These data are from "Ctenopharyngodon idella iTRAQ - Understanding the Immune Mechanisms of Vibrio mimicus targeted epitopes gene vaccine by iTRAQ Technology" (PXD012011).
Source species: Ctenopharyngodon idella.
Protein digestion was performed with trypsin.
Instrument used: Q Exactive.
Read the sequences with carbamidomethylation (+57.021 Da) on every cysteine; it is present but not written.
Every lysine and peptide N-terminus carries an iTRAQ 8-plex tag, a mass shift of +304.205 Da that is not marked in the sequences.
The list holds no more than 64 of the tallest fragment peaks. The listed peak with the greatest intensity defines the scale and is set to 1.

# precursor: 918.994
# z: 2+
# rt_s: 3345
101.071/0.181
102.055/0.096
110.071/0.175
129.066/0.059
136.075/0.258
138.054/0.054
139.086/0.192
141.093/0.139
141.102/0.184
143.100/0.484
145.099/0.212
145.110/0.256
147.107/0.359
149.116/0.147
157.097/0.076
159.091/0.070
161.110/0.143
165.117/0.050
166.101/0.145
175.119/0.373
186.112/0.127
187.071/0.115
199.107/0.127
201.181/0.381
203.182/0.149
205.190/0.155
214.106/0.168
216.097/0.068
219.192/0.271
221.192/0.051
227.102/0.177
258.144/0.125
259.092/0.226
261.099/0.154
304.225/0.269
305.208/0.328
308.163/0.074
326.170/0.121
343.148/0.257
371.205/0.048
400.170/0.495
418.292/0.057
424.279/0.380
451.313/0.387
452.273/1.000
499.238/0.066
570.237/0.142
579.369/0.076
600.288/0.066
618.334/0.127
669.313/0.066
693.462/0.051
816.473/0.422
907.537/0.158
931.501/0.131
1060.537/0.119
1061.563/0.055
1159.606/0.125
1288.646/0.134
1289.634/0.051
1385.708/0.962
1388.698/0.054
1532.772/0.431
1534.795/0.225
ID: FPEVEDVVMVNVR
Certainty: 99%
Modifications: only the fixed ones
Calculated mass: 1835.9758 Da
Explained intensity: 35%
From protein: Eukaryotic translation initiation factor 2 subunit 1 (X2J253)
Taxon: Ctenopharyngodon idella
Interpreted peaks: 102.055 immonium E, 175.119 y1, 305.208 tag ion, 326.170 internal PEV, 371.205 y3-NH3, 424.279 a1, 452.273 b1, 570.237 internal PEVED, 618.334 y5, 816.473 y7, 931.501 y8, 1060.537 y9, 1159.606 y10, 1288.646 y11, 1385.708 y12